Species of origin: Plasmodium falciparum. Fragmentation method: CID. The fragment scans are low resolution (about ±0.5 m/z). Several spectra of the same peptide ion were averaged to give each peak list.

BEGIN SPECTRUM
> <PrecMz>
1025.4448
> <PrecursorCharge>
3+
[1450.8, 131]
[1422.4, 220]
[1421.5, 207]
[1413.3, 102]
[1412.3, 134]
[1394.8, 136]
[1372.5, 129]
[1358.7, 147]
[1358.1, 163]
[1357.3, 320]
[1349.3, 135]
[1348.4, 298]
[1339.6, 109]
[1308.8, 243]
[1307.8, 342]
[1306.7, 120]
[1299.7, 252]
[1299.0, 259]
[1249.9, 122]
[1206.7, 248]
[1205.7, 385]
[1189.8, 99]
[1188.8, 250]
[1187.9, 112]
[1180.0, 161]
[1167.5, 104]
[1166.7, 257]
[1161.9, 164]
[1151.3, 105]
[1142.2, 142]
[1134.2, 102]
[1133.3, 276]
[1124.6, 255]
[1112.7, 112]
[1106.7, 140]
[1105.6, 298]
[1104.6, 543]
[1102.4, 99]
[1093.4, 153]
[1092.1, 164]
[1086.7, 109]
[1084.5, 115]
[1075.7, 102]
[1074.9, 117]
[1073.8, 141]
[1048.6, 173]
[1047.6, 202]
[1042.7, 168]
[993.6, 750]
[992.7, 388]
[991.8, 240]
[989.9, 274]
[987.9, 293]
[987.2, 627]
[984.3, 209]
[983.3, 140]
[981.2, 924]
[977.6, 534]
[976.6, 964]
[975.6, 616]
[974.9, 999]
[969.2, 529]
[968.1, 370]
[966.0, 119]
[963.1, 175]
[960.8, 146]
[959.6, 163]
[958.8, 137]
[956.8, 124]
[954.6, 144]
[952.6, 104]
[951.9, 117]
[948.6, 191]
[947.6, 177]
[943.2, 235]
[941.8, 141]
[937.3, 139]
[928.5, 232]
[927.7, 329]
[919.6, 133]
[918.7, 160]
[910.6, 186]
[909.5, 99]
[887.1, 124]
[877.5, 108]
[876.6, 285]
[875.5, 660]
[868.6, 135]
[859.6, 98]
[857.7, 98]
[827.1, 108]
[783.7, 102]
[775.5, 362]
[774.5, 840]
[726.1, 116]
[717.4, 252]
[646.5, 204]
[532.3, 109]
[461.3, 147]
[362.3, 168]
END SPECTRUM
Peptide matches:
* EAS[+79.9663]TTEGATKGAS[+79.9663]TTAGSTTGATTGANAVQSK | long shot
* EAST[+79.9663]TEGATKGAS[+79.9663]TTAGSTTGATTGANAVQSK | long shot
* EAS[+79.9663]TTEGATKGAST[+79.9663]TAGSTTGATTGANAVQSK | long shot
* EASTT[+79.9663]EGATKGAS[+79.9663]TTAGSTTGATTGANAVQSK | long shot
Matched peaks (top candidate): 976.6 y(10) | 981.2 y(21)(2+) | 774.5 y(8) | 875.5 y(9) | 1104.6 y(12) | 977.6 y(10) isotope | 992.7 p-H3PO4(3+) | 1205.7 y(13) | 775.5 y(8) isotope | 1307.8 b(28)(2+) | 1357.3 b(29)(2+) | 1105.6 y(12) isotope | 876.6 y(9) isotope | 1124.6 y(24)(2+) | 717.4 y(7) | 1188.8 y(26)(2+) | 1206.7 y(13) isotope | 646.5 y(6) | 1047.6 y(11) | 362.3 y(3) | 959.6 y(10)-NH3 | 461.3 y(4) | 1450.8 y(16) | 1306.7 y(14) | 726.1 y(16)(2+) | 532.3 y(5) | 1086.7 y(12)-H2O or b(12)-H3PO4 | 1151.3 b(24)(2+) or y(25)-H2O(2+)